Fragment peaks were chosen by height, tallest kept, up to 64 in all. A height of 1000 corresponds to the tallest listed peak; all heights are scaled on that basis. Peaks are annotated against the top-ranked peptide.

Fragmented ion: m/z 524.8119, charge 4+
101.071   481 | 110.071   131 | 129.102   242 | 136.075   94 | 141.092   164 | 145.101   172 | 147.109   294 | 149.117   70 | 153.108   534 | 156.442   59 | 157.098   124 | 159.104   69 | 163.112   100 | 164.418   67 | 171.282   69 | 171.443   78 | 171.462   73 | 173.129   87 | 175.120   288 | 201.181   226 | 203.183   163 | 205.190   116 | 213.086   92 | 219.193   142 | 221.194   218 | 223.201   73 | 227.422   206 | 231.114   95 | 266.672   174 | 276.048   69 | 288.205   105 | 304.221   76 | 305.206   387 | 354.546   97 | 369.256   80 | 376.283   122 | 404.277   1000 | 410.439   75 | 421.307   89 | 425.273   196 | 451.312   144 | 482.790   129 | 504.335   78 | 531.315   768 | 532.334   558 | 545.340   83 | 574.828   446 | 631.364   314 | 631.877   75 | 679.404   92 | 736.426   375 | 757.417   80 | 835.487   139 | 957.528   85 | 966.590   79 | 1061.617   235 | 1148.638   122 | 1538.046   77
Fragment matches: 175.12 -> y1 | 425.27 -> y4²⁺ | 482.79 -> y5²⁺ | 1061.62 -> y6 | 531.32 -> y6²⁺ | 354.55 -> y6³⁺ | 1148.64 -> y7 | 574.83 -> y7²⁺ | 631.36 -> y8²⁺ | 404.28 -> b1 | 532.33 -> b2 | 679.40 -> b3 | 736.43 -> b4 | 835.49 -> b5 | 376.28 -> a1 | 504.34 -> a2 | 129.10 -> GV-CO internal | 157.10 -> GV internal | 213.09 -> PD internal | 101.07 -> imm. Q
Top hit: [iTRAQ8plex]-VQFGVLSPDELK[iTRAQ8plex]R
Assignment confidence: 99%
Chemical formula: C81[13C]14H158N24[15N]2O26 | Calculated mass: 2095.2251 Da | Share of listed intensity explained: 54% | Bonds covered: 10 of 12 | Measured neutral mass: 2095.218 Da | Residues whose order the peaks leave open: E10-K12

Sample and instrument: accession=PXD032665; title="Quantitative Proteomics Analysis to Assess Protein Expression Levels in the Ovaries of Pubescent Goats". Species of origin: Capra hircus. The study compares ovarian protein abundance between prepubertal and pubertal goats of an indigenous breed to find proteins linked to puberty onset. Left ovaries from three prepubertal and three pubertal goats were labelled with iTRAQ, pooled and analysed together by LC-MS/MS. The sample: strain: Anhui white goat; material: ovary; itraq mix: prepubertal and pubertal ovaries. The peptides result from digestion with trypsin. The peptides were measured on Q Exactive HF.